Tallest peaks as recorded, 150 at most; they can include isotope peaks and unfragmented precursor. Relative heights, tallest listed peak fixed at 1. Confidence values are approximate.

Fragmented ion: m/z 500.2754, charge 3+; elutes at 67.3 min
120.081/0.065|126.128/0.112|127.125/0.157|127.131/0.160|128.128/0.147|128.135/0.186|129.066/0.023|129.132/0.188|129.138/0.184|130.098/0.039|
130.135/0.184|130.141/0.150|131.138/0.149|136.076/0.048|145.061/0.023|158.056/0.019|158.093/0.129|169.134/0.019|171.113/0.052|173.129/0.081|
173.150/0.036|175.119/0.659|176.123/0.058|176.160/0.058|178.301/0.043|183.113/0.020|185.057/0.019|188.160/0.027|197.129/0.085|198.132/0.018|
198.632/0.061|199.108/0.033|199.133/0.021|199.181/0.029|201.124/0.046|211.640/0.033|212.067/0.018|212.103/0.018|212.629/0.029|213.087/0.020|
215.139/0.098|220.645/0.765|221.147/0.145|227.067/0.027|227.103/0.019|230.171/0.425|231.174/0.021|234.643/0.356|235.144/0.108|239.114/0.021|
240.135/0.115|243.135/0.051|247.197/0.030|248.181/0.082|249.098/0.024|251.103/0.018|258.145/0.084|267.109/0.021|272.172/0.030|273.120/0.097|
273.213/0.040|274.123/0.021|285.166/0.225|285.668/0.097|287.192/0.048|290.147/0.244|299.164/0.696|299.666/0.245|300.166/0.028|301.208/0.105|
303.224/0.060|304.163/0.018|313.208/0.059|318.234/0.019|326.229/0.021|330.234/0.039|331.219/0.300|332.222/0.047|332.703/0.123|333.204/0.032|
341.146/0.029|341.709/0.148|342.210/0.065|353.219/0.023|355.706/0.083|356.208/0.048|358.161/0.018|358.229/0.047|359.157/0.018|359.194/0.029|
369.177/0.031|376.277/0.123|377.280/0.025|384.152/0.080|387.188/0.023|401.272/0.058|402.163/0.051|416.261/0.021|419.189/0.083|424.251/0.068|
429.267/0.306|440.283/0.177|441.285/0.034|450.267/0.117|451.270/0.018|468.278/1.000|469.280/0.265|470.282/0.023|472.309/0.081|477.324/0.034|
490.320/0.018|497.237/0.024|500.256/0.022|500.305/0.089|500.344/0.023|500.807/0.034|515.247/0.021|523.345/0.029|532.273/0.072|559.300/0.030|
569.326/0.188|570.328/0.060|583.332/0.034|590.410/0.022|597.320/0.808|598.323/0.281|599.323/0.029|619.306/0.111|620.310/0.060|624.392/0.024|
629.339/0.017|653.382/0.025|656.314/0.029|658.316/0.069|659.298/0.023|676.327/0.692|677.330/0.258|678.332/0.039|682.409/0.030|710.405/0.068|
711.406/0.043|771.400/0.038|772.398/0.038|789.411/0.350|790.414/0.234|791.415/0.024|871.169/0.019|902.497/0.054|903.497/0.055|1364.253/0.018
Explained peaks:
175.119 y1
290.147 y2
419.189 y3
532.273 y4
619.306 y5
676.327 y6
789.411 y7
902.497 y8
331.219 b1
468.278 b2
234.643 b2 2+
597.320 b3
299.164 b3 2+
710.405 b4
355.706 b4 2+
158.093 y1-NH3
273.120 y2-NH3
402.163 y3-NH3
515.247 y4-NH3
658.316 y6-H2O
659.298 y6-NH3
771.400 y7-H2O
450.267 b2-H2O
303.224 a1
440.283 a2
569.326 a3
682.409 a4
145.061 internal GS
171.113 internal LG
173.129 internal SL-CO
183.113 internal SL-H2O
201.124 internal SL
215.139 internal EI-CO
239.114 internal HE-CO
240.135 internal LGS-H2O
243.135 internal EI
249.098 internal HE-H2O
258.145 internal LGS
267.109 internal HE
358.161 internal LED
387.188 internal GSLE
230.171 whole tag
126.128 tag reporter
127.125 tag reporter
127.131 tag reporter
128.128 tag reporter
128.135 tag reporter
129.132 tag reporter
129.138 tag reporter
130.135 tag reporter
130.141 tag reporter
131.138 tag reporter
176.123 y1 iso1
231.174 whole tag iso1
235.144 b2 2+ iso1
274.123 y2-NH3 iso1
299.666 b3 2+ iso1
300.166 b3 2+ iso2
332.222 b1 iso1
356.208 b4 2+ iso1
441.285 a2 iso1
451.270 b2-H2O iso1
469.280 b2 iso1
470.282 b2 iso2
570.328 a3 iso1
598.323 b3 iso1
599.323 b3 iso2
620.310 y5 iso1
677.330 y6 iso1
678.332 y6 iso2
711.406 b4 iso1
772.398 y7-H2O iso1
790.414 y7 iso1
791.415 y7 iso2
903.497 y8 iso1
Call: (+229.16)-THEILGSLEDR
Probability correct: 0.99
Molecular formula: C61[13C]4H108N17[15N]O22; Theoretical neutral mass: 1497.7990 Da; Precursor mass error: +3.6 ppm; Cleavages seen: 10 of 10; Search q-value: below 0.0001; Taxon: Mus musculus; Order taken from the database: none

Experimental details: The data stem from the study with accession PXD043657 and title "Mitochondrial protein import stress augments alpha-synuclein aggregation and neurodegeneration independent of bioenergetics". Organism(s): Mus musculus. Recorded for this sample: material: spinal cord, Triton X-100 insoluble fraction; extract: 0.5% Triton X-100 insoluble fraction. The enzyme used for digestion was trypsin. Mass spectrometer used: Orbitrap Fusion Lumos.